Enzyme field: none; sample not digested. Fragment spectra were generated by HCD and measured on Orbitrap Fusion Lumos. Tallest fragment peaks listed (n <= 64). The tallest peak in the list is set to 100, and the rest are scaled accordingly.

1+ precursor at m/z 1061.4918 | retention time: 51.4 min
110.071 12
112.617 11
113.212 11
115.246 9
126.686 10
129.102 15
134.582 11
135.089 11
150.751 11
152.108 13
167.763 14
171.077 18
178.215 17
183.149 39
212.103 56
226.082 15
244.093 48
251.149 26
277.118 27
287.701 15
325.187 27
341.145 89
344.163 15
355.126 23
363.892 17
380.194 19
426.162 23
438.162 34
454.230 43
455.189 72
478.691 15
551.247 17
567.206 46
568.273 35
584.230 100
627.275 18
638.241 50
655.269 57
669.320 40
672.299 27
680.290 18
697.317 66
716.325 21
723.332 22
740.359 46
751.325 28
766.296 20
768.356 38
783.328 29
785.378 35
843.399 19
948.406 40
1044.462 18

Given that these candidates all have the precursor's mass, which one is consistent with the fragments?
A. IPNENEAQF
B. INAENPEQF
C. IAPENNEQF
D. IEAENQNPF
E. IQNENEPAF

A
Matching b and y ions: 6 for A, 2 for B, 2 for C, 1 for D and 1 for E.

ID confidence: firm
Fragment matches:
183.149  a(2)
325.187  b(3)
341.145  PNE internal
454.230  b(4)
455.189  PNEN internal
551.247  b(5)-NH3
568.273  b(5)
584.230  PNENE internal
655.269  PNENEA internal
669.320  a(6)
680.290  b(6)-NH3
697.317  b(6)
740.359  a(7)
751.325  b(7)-NH3
768.356  b(7)
948.406  y(8)
1044.462  p-NH3